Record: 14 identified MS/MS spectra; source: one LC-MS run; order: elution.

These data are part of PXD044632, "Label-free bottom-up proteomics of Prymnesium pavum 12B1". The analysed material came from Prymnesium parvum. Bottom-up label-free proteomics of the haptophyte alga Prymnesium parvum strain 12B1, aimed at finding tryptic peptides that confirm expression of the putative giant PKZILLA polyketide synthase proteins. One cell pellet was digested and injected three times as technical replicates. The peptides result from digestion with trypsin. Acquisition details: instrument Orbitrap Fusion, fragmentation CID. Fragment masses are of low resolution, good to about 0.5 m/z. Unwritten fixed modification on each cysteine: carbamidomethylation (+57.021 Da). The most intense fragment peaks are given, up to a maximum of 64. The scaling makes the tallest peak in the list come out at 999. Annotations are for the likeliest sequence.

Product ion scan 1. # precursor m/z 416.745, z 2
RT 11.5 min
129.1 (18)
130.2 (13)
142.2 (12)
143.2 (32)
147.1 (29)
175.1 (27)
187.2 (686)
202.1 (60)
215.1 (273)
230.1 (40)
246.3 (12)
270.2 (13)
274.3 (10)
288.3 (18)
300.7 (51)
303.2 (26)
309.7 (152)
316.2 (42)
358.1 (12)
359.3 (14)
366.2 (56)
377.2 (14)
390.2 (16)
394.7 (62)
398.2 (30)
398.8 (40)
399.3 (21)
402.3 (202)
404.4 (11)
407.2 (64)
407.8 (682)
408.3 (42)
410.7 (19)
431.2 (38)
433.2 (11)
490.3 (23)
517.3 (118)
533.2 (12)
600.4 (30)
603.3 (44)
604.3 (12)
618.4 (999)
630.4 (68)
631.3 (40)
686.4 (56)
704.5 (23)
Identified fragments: 147.1: y1 +K | 303.2: y2 +R | 402.3: y3 +V | 517.3: y4 +D | 618.4: y5 +T | 309.7: y5++ | 366.2: y6++ +L | 215.1: b2 +TL | 316.2: b3 +T | 431.2: b4 +D | 686.4: b6 +VR | 600.4: y5-H2O | 187.2: a2 | 407.8: parent-H2O++
First choice: TLTDVRK [99%]
PTMs: none | Calculated monoisotopic mass: 831.4814 Da | Protein match: methionine adenosyltransferase (AB1Y20_005107, A0AB34J5M7) | Measured neutral mass: 831.475 Da | Order not shown by the fragments: none

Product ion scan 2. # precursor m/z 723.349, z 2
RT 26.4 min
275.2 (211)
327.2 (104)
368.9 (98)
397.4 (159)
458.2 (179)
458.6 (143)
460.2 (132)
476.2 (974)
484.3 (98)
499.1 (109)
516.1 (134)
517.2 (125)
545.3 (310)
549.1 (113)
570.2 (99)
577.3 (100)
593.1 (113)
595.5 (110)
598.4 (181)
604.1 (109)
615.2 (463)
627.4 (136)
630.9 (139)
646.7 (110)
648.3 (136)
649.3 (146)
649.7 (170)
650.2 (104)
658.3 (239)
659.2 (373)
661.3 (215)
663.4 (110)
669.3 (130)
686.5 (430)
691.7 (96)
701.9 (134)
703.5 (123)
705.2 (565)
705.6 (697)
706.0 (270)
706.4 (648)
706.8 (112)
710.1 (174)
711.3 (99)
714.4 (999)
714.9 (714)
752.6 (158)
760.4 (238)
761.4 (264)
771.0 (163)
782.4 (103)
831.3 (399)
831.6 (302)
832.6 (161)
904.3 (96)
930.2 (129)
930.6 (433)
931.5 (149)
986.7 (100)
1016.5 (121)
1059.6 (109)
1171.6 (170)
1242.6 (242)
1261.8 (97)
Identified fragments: 275.2: y3 +AGK | 545.3: y7 | 659.2: y8 +N | 760.4: y9 +T | 831.3: y10 +A | 930.6: y11 +V | 1059.6: y12 +E | 630.9: y14++ +SN | 516.1: b5 | 615.2: b6 +V | 686.5: b7 +A | 1171.6: b13 | 1242.6: b14 +A | 598.4: b6-NH3 | 669.3: b7-NH3 | 658.3: a7 | 714.4: parent-H2O++ | 931.5: y11 M+1
First choice: NASNEVATNGAAAAGK [99%]
PTMs: none | Calculated monoisotopic mass: 1444.6906 Da | Protein match: Membrane magnesium transporter (AB1Y20_019874, A0AB34JVE2) | Measured neutral mass: 1444.683 Da | Order not shown by the fragments: N1-A2, S3-N4, G10-A13, G15-K16

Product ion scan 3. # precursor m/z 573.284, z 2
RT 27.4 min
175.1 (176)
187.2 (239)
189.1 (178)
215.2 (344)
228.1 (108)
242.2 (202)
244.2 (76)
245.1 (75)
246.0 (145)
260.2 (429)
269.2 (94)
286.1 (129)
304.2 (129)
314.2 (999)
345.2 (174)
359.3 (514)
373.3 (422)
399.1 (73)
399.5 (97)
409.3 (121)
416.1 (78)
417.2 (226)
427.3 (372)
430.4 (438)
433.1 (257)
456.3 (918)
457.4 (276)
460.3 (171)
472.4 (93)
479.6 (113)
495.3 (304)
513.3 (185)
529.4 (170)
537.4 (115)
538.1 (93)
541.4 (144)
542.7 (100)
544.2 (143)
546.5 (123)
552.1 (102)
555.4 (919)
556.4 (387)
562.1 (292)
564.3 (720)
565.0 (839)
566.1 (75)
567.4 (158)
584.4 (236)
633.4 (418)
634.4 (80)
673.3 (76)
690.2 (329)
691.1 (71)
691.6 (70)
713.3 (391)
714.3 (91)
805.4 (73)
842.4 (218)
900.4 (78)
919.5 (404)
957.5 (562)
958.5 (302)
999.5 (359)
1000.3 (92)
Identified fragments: 246.0: y2 +VK | 359.3: y3 +I | 456.3: y4 +P | 584.4: y5 +Q | 713.3: y6 +E | 842.4: y7 +E | 957.5: y8 +D | 189.1: b2 +TS | 304.2: b3 +D | 433.1: b4 +E | 562.1: b5 +E | 690.2: b6 +Q | 900.4: b8 +PI | 999.5: b9 +V | 228.1: y2-H2O | 286.1: b3-H2O | 416.1: b4-NH3 | 544.2: b5-H2O | 673.3: b6-NH3 | 564.3: parent-H2O++ | 457.4: y4 M+1 | 691.1: b6 M+1 | 714.3: y6 M+1 | 958.5: y8 M+1 | 1000.3: b9 M+1
First choice: TSDEEQPIVK [99%]
PTMs: none | Calculated monoisotopic mass: 1144.5612 Da | Protein match: Sugar phosphate transporter domain-containing protein (AB1Y20_005399, A0AB34J4J0) | Measured neutral mass: 1144.553 Da | Order not shown by the fragments: T1-S2

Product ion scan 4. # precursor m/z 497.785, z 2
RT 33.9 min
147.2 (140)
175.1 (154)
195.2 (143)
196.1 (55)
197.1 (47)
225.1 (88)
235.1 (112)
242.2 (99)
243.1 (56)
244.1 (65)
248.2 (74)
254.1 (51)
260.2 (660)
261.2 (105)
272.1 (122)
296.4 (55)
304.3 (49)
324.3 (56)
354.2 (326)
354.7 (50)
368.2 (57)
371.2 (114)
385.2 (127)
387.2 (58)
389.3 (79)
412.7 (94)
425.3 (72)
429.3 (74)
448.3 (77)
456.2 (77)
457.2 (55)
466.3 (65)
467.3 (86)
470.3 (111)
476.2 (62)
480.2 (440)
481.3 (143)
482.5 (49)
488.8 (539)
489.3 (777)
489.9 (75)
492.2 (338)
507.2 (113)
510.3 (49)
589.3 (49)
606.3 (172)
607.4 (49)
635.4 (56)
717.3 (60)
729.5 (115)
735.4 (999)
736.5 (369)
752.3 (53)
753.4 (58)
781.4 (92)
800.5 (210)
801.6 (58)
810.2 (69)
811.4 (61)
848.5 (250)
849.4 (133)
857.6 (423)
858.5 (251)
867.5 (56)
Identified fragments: 147.2: y1 +K | 260.2: y2 +L | 389.3: y3 +E | 729.5: y6 +QLV | 800.5: y7 +A | 857.6: y8 +G | 429.3: y8++ | 195.2: b2 +HG | 507.2: b5 +AQL | 606.3: b6 +V | 735.4: b7 +E | 848.5: b8 +L | 242.2: y2-H2O | 371.2: y3-H2O | 470.3: y4-H2O | 248.2: b3-H2O | 589.3: b6-NH3 | 717.3: b7-H2O | 488.8: parent-H2O++ | 607.4: b6 M+1 | 736.5: b7 M+1 | 801.6: y7 M+1 | 849.4: b8 M+1 | 858.5: y8 M+1
First choice: HGAQLVELK [99%]
PTMs: none | Calculated monoisotopic mass: 993.5607 Da | Protein match: Vesicle-fusing ATPase (AB1Y20_005178, A0AB34J5U5) | Measured neutral mass: 993.555 Da | Order not shown by the fragments: Q4-L5

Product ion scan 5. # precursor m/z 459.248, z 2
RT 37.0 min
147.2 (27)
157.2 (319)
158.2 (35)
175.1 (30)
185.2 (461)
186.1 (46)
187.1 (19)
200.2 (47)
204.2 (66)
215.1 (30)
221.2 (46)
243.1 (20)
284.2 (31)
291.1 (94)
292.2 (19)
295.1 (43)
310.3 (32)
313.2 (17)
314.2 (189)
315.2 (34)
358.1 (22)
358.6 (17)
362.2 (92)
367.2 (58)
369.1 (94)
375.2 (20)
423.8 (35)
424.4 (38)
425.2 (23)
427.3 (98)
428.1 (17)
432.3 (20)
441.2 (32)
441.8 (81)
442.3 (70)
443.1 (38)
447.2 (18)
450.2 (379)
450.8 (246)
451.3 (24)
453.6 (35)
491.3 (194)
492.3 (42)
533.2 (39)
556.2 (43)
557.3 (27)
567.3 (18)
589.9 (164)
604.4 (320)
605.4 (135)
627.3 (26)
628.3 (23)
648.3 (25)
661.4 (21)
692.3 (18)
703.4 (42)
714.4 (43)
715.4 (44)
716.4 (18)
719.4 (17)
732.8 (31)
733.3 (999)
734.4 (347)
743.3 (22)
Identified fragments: 147.2: y1 +K | 204.2: y2 +G | 291.1: y3 +S | 362.2: y4 +A | 491.3: y5 +E | 604.4: y6 +L | 733.3: y7 +E | 367.2: y7++ | 423.8: y8++ +L | 185.2: b2 +AL | 314.2: b3 +E | 427.3: b4 +L | 556.2: b5 +E | 627.3: b6 +A | 714.4: b7 +S | 715.4: y7-H2O | 157.2: a2 | 450.2: parent-H2O++ | 428.1: b4 M+1 | 492.3: y5 M+1 | 605.4: y6 M+1 | 734.4: y7 M+1
First choice: ALELEASGK [99%]
PTMs: none | Calculated monoisotopic mass: 916.4866 Da | Protein match: serine--tRNA ligase (AB1Y20_003717, A0AB34J7L4) | Measured neutral mass: 916.481 Da | Order not shown by the fragments: none

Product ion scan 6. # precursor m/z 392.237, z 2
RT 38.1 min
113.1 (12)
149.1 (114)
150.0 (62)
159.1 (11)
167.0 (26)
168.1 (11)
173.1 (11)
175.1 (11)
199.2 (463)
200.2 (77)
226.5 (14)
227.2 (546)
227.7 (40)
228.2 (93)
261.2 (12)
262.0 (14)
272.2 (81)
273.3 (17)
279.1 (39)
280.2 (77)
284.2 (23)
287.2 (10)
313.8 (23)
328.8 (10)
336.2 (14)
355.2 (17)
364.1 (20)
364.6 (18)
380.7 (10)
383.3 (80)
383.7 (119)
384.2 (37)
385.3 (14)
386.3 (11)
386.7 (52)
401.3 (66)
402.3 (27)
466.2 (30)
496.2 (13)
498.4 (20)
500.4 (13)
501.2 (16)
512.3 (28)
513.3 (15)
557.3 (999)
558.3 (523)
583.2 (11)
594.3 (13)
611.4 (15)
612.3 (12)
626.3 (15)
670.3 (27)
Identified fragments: 272.2: y2 +PR | 401.3: y3 +E | 557.3: y5 +GV | 279.1: y5++ | 670.3: y6 +I | 227.2: b2 +II | 284.2: b3 +G | 512.3: b5 +VE | 199.2: a2
First choice: IIGVEPR [99%]
PTMs: none | Calculated monoisotopic mass: 782.4650 Da | Protein match: Serine racemase (AB1Y20_002161, A0AB34J9U8) | Measured neutral mass: 782.459 Da | Order not shown by the fragments: P6-R7

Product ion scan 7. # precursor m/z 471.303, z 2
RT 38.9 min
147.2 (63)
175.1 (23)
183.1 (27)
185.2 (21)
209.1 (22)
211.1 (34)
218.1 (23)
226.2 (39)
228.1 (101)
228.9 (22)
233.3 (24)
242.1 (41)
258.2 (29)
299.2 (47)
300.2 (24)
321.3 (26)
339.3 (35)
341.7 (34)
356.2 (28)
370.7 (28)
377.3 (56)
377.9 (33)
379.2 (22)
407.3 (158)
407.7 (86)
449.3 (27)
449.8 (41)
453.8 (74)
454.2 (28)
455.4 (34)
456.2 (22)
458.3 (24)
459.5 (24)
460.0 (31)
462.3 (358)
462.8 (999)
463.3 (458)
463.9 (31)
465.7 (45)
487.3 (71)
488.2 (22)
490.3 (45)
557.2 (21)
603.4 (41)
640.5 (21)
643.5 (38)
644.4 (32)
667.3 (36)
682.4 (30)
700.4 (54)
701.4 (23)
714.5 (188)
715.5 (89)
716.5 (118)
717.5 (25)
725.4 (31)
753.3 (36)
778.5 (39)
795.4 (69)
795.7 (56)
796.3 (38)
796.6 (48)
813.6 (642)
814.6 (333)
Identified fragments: 147.2: y1 +K | 490.3: y4 +TLE | 603.4: y5 +L | 716.5: y6 +I | 813.6: y7 +P | 407.3: y7++ | 226.2: b2 +KP | 339.3: b3 +I | 258.2: y2-H2O | 209.1: b2-NH3 | 321.3: b3-H2O | 462.8: parent-H2O++ | 717.5: y6 M+1 | 814.6: y7 M+1
First choice: KPILTLEK [98%]
PTMs: none | Calculated monoisotopic mass: 940.5957 Da | Protein match: ABC transporter domain-containing protein (AB1Y20_015341, A0AB34K0K0) | Measured neutral mass: 940.591 Da | Order not shown by the fragments: T5-E7

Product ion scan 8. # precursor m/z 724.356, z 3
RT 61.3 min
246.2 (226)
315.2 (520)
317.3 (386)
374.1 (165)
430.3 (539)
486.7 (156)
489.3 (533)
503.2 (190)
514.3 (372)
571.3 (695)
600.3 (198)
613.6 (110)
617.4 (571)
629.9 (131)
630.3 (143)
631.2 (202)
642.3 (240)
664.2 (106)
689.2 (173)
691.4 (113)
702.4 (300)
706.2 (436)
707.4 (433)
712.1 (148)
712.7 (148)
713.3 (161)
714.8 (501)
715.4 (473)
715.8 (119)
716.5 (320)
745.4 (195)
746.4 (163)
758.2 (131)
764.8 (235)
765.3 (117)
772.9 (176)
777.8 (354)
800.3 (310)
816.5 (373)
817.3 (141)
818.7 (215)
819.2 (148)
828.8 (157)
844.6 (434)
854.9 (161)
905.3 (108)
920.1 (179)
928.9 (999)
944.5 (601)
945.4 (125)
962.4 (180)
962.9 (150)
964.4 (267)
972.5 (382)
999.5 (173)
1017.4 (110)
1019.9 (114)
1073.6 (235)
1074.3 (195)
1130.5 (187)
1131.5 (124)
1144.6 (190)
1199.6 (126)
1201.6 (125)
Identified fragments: 489.3: y5 | 617.4: y6 +Q | 716.5: y7 +V | 844.6: y8 +Q | 972.5: y9 +Q | 772.9: y15++ | 928.9: y18++ +PTN | 964.4: y19++ +A | 315.2: b4 | 1199.6: b13 | 777.8: b16++ +QQV | 999.5: b21++ | 920.1: y18-H2O++ | 600.3: b13++ or y6-NH3
First choice: GSVAPTNMGGNNVQQVQGGSLR [90%]
PTMs: none | Calculated monoisotopic mass: 2170.0549 Da | Protein match: Uncharacterized protein (AB1Y20_017270, A0AB34JK02) | Measured neutral mass: 2170.046 Da | Order not shown by the fragments: G1-V3, P5-N7, M8-V13, G18-L21

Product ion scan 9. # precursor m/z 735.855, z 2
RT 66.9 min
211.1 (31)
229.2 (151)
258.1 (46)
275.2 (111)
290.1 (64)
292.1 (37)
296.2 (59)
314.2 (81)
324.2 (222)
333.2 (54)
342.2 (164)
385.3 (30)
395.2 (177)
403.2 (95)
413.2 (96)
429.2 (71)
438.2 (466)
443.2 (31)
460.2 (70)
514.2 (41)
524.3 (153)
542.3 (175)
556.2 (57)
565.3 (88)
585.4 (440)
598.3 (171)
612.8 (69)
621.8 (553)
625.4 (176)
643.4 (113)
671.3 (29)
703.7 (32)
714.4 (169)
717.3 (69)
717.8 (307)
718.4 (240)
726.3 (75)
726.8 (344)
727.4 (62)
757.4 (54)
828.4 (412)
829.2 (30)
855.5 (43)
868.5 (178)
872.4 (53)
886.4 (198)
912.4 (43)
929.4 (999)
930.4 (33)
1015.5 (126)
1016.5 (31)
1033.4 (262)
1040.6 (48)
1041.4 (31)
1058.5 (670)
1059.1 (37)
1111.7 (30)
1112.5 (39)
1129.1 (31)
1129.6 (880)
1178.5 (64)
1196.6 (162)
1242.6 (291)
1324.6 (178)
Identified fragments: 275.2: y2 +QK | 438.2: y3 +Y | 585.4: y4 +F | 714.4: y5 +E | 828.4: y6 +N | 929.4: y7 +T | 1058.5: y8 +E | 1129.6: y9 +A | 565.3: y9++ | 1242.6: y10 +I | 621.8: y10++ | 671.3: y11++ +V | 229.2: b2 +EV | 342.2: b3 +I | 413.2: b4 +A | 542.3: b5 +E | 643.4: b6 +T | 757.4: b7 +N | 886.4: b8 +E | 1033.4: b9 +F | 1196.6: b10 +Y | 1324.6: b11 +Q | 258.1: y2-NH3 | 912.4: y7-NH3 | 1040.6: y8-H2O | 1112.5: y9-NH3 | 556.2: y9-H2O++ | 612.8: y10-H2O++ | 211.1: b2-H2O | 324.2: b3-H2O | 395.2: b4-H2O | 524.3: b5-H2O | 625.4: b6-H2O | 868.5: b8-H2O | 1015.5: b9-H2O | 1178.5: b10-H2O | 314.2: a3 | 385.3: a4 | 726.8: parent-H2O++ | 930.4: y7 M+1
First choice: EVIAETNEFYQK [99%]
PTMs: none | Calculated monoisotopic mass: 1469.7038 Da | Protein match: inorganic diphosphatase (AB1Y20_007923, A0AB34IS95) | Measured neutral mass: 1469.695 Da | Order not shown by the fragments: none

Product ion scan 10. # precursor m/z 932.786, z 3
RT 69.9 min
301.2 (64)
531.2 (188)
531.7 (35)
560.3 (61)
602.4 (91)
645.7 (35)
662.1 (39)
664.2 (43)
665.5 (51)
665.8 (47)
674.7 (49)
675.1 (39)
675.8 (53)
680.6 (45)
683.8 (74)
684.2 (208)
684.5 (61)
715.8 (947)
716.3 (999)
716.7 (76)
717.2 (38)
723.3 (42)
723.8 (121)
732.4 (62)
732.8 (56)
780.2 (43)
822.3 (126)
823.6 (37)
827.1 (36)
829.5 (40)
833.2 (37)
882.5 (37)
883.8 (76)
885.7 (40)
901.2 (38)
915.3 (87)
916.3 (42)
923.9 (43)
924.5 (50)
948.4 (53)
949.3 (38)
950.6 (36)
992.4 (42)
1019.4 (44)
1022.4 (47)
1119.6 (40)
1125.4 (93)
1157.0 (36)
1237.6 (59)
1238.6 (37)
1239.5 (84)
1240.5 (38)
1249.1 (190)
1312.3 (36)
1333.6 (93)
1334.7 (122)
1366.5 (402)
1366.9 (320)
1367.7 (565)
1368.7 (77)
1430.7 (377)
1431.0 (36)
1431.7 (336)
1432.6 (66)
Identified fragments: 822.3: y8 | 992.4: y10 +AV | 1333.6: y13 +PPF | 1430.7: y14 +P | 716.3: y14++ | 924.5: y18++ | 1249.1: y24++ | 301.2: b4 | 1366.5: b14 | 684.2: b14++ | 732.4: b15++ +P | 829.5: b17++ +PP | 1239.5: y24-H2O++ | 1019.4: b11-NH3 | 1119.6: b12-H2O | 723.8: b15-H2O++ or b15-NH3++
First choice: DGGAPAQRPVSTTQPPPFAVSASEDGTR [90%]
PTMs: none | Calculated monoisotopic mass: 2795.3474 Da | Protein match: Septin-type G domain-containing protein (AB1Y20_005346, A0AB34J3U6) | Measured neutral mass: 2795.336 Da | Order not shown by the fragments: D1-A4, P5-V10, S11-Q14, A19-V20, S21-R28

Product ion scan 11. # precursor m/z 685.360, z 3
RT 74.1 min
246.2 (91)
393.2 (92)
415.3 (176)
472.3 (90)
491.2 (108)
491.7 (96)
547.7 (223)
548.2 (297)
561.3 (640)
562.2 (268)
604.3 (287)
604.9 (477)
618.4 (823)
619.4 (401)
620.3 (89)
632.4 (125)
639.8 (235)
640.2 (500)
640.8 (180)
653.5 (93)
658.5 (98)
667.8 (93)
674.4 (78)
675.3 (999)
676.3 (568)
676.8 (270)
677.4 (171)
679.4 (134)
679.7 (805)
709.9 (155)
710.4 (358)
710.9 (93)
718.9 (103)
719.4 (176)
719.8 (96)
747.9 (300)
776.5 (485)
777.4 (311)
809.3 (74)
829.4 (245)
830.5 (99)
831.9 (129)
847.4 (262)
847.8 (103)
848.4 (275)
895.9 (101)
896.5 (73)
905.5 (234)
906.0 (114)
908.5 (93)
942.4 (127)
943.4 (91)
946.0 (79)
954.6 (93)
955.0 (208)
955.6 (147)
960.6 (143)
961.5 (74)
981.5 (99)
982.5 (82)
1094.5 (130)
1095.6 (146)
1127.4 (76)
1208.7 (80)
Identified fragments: 246.2: y2 +VK | 393.2: y3 +M[Oxidation] | 561.3: y5 +PA | 618.4: y6 +G | 675.3: y7 +G | 776.5: y8 +T | 847.4: y9 +A | 960.6: y10 +L | 981.5: b9 | 491.2: b9++ | 1094.5: b10 +L | 547.7: b10++ | 604.3: b11++ +L | 640.2: b12++ +A | 719.4: b14++ +TG | 747.9: b15++ +G | 831.9: b17++ +PA | 954.6: b19++ +M[Oxidation]V | 829.4: y9-H2O | 709.9: b14-H2O++ | 895.9: b18-H2O++ | 679.7: parent-H2O+++ | 562.2: y5 M+1 | 619.4: y6 M+1 | 676.3: y7 M+1 | 777.4: y8 M+1 | 830.5: y9-H2O M+1 | 961.5: y10 M+1
First choice: VMTHPSTNILLATGGPAM[Oxidation]VK [99%]
PTMs: oxidation on M18 | Calculated monoisotopic mass: 2053.0700 Da | Measured neutral mass: 2053.058 Da | Order not shown by the fragments: V1-I9, P16-A17

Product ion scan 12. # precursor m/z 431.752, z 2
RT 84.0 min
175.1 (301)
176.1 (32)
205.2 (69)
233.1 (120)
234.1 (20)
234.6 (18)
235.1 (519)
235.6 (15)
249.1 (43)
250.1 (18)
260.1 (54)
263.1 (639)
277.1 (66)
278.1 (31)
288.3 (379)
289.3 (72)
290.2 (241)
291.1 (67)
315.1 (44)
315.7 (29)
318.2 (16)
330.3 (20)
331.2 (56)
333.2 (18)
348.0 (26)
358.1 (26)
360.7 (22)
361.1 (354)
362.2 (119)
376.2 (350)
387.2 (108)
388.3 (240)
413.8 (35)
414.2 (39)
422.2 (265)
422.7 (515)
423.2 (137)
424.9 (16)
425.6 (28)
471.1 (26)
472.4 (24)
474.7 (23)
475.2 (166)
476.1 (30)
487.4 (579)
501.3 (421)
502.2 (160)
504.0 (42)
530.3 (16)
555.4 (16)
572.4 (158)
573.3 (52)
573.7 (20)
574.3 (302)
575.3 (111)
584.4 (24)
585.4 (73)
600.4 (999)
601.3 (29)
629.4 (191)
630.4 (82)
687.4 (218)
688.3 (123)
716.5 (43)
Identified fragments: 260.1: y2 +LK | 388.3: y3 +Q | 487.4: y4 +V | 600.4: y5 +L | 263.1: b2 +DF | 376.2: b3 +L | 475.2: b4 +V | 716.5: b6 +QL | 358.1: b3-H2O | 235.1: a2 | 422.7: parent-H2O++ | 476.1: b4 M+1 | 601.3: y5 M+1
First choice: DFLVQLK [98%]
PTMs: none | Calculated monoisotopic mass: 861.4960 Da | Protein match: Importin N-terminal domain-containing protein (AB1Y20_007671, A0AB34IY86) | Measured neutral mass: 861.489 Da | Order not shown by the fragments: D1-F2

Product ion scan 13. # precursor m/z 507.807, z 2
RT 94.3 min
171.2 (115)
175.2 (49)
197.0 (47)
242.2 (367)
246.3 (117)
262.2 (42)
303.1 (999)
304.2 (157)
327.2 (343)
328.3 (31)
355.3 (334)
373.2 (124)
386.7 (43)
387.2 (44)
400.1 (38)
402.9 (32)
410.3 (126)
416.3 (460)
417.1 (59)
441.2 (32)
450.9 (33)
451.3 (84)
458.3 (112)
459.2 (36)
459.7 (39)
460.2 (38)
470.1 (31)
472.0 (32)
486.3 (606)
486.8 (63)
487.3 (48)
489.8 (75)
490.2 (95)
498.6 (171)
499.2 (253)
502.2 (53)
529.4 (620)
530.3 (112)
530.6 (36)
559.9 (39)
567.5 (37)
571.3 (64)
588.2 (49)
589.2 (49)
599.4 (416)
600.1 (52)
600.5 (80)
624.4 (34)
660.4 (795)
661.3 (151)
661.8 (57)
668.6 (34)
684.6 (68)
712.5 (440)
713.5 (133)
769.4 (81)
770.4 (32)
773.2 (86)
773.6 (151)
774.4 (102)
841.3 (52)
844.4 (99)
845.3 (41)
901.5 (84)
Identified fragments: 175.2: y1 +R | 246.3: y2 +A | 303.1: y3 +G | 416.3: y4 +L | 529.4: y5 +L | 660.4: y6 +M | 773.6: y7 +L | 844.4: y8 +A | 901.5: y9 +G | 451.3: y9++ | 171.2: b2 +LG | 242.2: b3 +A | 355.3: b4 +L | 486.3: b5 +M | 599.4: b6 +L | 712.5: b7 +L | 769.4: b8 +G | 458.3: a5 | 498.6: parent-H2O++ | 417.1: y4 M+1 | 530.3: y5 M+1 | 661.3: y6 M+1 | 713.5: b7 M+1 | 770.4: b8 M+1 | 845.3: y8 M+1
First choice: LGALMLLGAR [99%]
PTMs: none | Calculated monoisotopic mass: 1013.6056 Da | Protein match: Uncharacterized protein (AB1Y20_014294, A0AB34IFV0) | Measured neutral mass: 1013.599 Da | Order not shown by the fragments: none

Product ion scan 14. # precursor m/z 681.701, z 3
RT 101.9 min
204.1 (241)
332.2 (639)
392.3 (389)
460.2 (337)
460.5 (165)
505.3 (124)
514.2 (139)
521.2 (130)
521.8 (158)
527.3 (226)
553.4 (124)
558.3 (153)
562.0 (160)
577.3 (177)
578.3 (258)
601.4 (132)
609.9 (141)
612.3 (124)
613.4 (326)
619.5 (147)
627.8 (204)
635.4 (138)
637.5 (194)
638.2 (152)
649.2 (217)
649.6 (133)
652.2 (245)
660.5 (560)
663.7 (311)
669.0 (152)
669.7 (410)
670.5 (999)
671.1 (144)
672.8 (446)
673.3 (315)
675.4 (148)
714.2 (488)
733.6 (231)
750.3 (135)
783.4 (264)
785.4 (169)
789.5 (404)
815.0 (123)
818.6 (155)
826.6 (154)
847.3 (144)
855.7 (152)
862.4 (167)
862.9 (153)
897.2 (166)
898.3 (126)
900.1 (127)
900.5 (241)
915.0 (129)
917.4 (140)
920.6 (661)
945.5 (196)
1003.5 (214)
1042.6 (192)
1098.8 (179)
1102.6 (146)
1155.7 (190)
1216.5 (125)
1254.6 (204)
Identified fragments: 204.1: y2 +GK | 332.2: y4 +GA | 460.2: y5 +Q | 660.5: y7 +SL | 789.5: y8 +E | 945.5: y10 +GV | 558.3: y12++ +GL | 815.0: y17++ | 915.0: y19++ +SI | 514.2: b5 | 670.5: b7 +GV | 1155.7: b12 | 578.3: b12++ | 1254.6: b13 +V | 627.8: b13++ | 920.6: b19++ | 553.4: b6-H2O | 783.4: b16-H2O++ | 900.5: a9
First choice: ITSIVGVEEGLGVESLQGAGK [99%]
PTMs: none | Calculated monoisotopic mass: 2042.0895 Da | Protein match: Acetyl-CoA carboxylase (AB1Y20_000719, A0AB34K683) | Measured neutral mass: 2042.081 Da | Order not shown by the fragments: I1-T2, S3-I4, G6-V7, G10-L11, S15-L16, G18-A19, G20-K21